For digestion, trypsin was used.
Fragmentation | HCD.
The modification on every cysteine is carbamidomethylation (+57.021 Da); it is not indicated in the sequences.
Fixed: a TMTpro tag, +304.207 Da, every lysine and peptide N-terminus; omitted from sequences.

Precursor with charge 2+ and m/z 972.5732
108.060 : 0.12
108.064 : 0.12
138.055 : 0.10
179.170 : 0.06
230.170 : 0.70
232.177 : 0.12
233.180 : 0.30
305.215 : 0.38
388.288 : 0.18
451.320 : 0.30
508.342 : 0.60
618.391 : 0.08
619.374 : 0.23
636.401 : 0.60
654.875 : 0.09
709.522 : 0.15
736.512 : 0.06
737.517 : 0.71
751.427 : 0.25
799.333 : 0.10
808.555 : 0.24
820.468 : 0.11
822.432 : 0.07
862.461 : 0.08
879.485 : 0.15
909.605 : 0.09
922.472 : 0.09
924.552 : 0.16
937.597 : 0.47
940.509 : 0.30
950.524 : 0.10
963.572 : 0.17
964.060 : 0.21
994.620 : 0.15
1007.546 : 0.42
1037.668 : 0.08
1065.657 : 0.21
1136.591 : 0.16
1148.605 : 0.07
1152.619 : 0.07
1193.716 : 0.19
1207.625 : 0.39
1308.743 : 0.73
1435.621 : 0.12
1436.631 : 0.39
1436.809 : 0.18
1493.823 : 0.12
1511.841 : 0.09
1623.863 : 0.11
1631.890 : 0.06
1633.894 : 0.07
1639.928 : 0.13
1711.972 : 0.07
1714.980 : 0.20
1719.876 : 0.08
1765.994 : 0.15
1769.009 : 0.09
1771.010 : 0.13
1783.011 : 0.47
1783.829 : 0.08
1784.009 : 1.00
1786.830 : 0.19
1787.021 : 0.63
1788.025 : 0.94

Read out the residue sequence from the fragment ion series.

The 2+ precursor at m/z 972.5732 corresponds to a neutral mass of 1943.132 Da.

From the C-terminus, the y series, with water plus one proton (19.018) as its origin:
y1 451.320: +432.302 = K(+304.21)
y2 508.342: +57.022 = G
y3 636.401: +128.059 = Q
y4 751.427: +115.026 = maybe D
y5 879.485: +128.058 = Q
y6 950.524: +71.039 = A
y7 1007.546: +57.022 = G
y8 1136.591: +129.045 = E
y9 1207.625: +71.034 = A
Step from the last y ion to MH+: 736.51 = K(+304.21) with the terminal +304.21

b series, N-terminal end first, starting from the mass of a proton (1.007):
b1 737.517: +736.510 = K(+304.21) with the terminal +304.21
b2 808.555: +71.038 = A
b3 937.597: +129.042 = E
b4 994.620: +57.023 = G
b5 1065.657: +71.037 = A
b6 1193.716: +128.059 = Q
b7 1308.743: +115.027 = maybe D
b8 1436.809: +128.066 = Q
b9 1493.823: +57.014 = G
Subtract the last b ion from the whole peptide (MH+, less water): 432.31 = K(+304.21)

What the steps support is KAEGAQ[115.027]QGK; they leave the rest open.

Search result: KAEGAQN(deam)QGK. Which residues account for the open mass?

The gap of 115.027 is N(deam), calculated 115.027.
Its calculated mass is 1943.126 Da, and the precursor gives 1943.132.

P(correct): 99%
Labelled peaks: y1+ +K (451.320), y2+ +G (508.342), y3+ +Q (636.401), y4+ +N(deam) (751.427), y5+ +Q (879.485), y6+ +A (950.524), y7+ +G (1007.546), y8+ +E (1136.591), y9+ +A (1207.625), b1+ +K (737.517), b2+ +A (808.555), b3+ +E (937.597), b4+ +G (994.620), b5+ +A (1065.657), b6+ +Q (1193.716), b7+ +N(deam) (1308.743), b7++ (654.875), b8+ +Q (1436.809), b9+ +G (1493.823), y3-H2O+ (618.391), y3-NH3+ (619.374), y5-NH3+ (862.461), a1+ (709.522), a3+ (909.605), a5+ (1037.668), p-H2O++ (963.572), p-NH3++ (964.060), tag ion (305.215)